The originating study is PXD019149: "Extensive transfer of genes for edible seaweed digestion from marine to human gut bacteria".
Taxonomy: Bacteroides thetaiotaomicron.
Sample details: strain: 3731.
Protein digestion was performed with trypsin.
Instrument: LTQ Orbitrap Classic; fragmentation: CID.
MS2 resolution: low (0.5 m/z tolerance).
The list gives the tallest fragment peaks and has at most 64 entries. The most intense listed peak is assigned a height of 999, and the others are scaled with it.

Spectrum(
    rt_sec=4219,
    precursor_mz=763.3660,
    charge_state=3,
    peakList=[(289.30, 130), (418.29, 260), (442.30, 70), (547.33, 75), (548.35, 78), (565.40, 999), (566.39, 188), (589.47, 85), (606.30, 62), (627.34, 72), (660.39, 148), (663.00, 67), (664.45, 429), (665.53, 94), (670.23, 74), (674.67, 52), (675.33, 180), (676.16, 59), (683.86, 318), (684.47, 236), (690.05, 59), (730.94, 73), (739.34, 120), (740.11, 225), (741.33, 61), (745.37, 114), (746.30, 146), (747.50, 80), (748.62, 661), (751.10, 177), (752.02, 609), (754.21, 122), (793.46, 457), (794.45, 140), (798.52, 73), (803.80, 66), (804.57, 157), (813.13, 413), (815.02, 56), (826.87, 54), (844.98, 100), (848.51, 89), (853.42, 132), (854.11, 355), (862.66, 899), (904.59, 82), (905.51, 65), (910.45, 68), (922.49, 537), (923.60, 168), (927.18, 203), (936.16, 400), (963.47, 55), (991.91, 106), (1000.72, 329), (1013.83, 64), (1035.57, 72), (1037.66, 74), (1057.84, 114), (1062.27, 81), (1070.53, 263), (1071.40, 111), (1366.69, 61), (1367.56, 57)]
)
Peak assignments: 289.30 -> y2 | 418.29 -> y3 | 565.40 -> y4 | 664.45 -> y5 | 793.46 -> y6 | 922.49 -> y7 | 1035.57 -> y8 | 690.05 -> y11++ | 815.02 -> y13++ | 442.30 -> b4 | 589.47 -> b5 | 660.39 -> b6 | 910.45 -> b8 | 627.34 -> b11++ | 1366.69 -> b12 | 683.86 -> b12++ | 748.62 -> b13++ | 813.13 -> b14++ | 862.66 -> b15++ | 936.16 -> b16++ | 1000.72 -> b17++ | 1057.84 -> b18++ | 547.33 -> y4-H2O | 548.35 -> y4-NH3 | 739.34 -> b13-H2O++ | 853.42 -> b15-H2O++ | 927.18 -> b16-H2O++ | 566.39 -> y4 M+1 | 665.53 -> y5 M+1 | 794.45 -> y6 M+1 | 923.60 -> y7 M+1 | 1367.56 -> b12 M+1
Potential peptides:
- KLAEFASYNDNLEEVFENR, 0.99
Modifications: none | Chemical formula: C101H150N26O35 | Monoisotopic mass: 2287.0757 Da | Matched intensity: 66% | Bond coverage: 12 of 18 | Protein match: DNA-directed RNA polymerase subunit omega (BatF92_24970, A0A0P0EZG0) | Position in protein: 52-70 | Protein's organism: Bacteroides thetaiotaomicron | Measured neutral mass: 2287.076 Da